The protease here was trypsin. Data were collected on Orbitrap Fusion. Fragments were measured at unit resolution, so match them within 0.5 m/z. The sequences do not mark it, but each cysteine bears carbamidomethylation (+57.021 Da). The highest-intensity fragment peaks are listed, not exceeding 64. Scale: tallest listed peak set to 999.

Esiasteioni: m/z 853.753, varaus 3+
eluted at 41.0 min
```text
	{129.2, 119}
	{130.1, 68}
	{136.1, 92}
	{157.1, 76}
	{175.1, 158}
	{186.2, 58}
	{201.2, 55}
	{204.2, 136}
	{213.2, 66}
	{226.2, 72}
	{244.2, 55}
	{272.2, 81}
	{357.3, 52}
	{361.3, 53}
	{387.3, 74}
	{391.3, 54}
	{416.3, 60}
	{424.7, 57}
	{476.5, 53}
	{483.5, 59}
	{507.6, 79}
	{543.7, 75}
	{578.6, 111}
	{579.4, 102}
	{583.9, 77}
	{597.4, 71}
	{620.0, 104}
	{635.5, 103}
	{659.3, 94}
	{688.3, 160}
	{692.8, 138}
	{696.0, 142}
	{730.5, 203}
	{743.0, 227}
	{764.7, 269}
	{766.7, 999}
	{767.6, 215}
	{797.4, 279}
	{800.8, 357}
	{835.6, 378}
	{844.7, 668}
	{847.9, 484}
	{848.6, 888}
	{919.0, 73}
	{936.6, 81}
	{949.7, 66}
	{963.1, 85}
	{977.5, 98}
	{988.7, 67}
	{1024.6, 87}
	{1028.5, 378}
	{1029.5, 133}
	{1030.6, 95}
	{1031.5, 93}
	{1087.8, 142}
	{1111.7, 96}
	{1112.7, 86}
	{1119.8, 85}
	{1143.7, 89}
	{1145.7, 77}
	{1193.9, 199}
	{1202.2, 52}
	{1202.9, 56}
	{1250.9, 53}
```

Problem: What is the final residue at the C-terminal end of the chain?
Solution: Arginine, R.

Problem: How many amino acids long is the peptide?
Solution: 22 residues.

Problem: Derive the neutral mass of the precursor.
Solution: 2558.237 Da = 3 × (m/z − 1.00728).

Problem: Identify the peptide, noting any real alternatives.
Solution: RNHYVEGGDAGNRENFINELVR
Est. probability: 0.99

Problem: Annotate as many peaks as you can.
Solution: a1 (129.2); immonium Y (136.1); y1-H2O (157.1); y1 (175.1); y3 (387.3); b11²⁺ (578.6); y13²⁺ (766.7); b15²⁺ (835.6); parent-H2O³⁺ (847.9); y17-H2O²⁺ (936.6); b9 (1028.5); b9+i (1029.5); b20²⁺ (1143.7); y21²⁺ (1202.2)

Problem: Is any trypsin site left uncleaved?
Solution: Total missed: 2 (after R1 and R13).

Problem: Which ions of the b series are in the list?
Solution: b9, b11, b15 and b20.

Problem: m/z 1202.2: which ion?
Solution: At m/z 1202.2: y21²⁺, corresponding to the last 21 residues (NHYVEGGDAGNRENFINELVR), charge 2+.